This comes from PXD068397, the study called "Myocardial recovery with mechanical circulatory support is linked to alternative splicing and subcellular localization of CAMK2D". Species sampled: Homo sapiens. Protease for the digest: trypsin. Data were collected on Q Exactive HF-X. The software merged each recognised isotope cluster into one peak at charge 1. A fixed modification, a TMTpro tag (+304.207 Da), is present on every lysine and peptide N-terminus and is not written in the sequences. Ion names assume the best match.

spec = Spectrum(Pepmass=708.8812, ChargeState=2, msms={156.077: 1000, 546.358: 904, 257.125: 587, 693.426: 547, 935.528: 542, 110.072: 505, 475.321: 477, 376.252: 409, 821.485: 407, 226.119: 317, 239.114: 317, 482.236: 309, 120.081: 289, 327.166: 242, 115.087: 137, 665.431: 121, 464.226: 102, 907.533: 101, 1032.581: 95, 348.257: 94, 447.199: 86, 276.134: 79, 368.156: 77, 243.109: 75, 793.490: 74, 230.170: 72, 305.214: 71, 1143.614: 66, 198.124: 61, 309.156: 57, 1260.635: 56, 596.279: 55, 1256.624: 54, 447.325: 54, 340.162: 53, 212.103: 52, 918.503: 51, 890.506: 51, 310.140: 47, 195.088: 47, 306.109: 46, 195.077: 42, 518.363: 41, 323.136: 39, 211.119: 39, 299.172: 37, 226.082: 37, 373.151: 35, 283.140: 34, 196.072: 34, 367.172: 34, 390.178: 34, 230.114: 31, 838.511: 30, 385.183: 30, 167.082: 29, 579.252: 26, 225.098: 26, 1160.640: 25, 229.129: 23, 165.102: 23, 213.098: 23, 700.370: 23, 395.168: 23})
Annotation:
- 110.072: immonium H
- 120.081: immonium F
- 156.077: y1
- 198.124: internal PQ-CO
- 212.103: internal NP
- 226.119: internal PQ
- 230.114: internal QT
- 239.114: y2-H2O
- 243.109: internal QN
- 257.125: y2
- 276.134: internal FQ
- 305.214: cleaved tag
- 309.156: internal PQT-H2O
- 327.166: internal PQT
- 340.162: internal QNP
- 348.257: a1
- 367.172: y3-H2O
- 368.156: y3-NH3
- 376.252: b1
- 385.183: y3
- 390.178: internal FQN
- 447.325: a2
- 464.226: y4-H2O
- 475.321: b2
- 482.236: y4
- 518.363: a3
- 546.358: b3
- 579.252: y5-NH3
- 596.279: y5
- 665.431: a4
- 693.426: b4
- 700.370: precursor-NH3++
- 793.490: a5
- 821.485: b5
- 907.533: a6
- 918.503: b6-NH3
- 935.528: b6
- 1032.581: b7
- 1143.614: b8-NH3
- 1160.640: b8
Shortlist:
* AVAFQNPQTH (very high, 99%)
Chemical formula: C57[13C]7H98N16[15N]2O18
Theoretical neutral mass: 1415.7482 Da
Error: -0.3 ppm
Cleavages seen: 9 of 9
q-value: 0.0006
Termini: one end was not made by the enzyme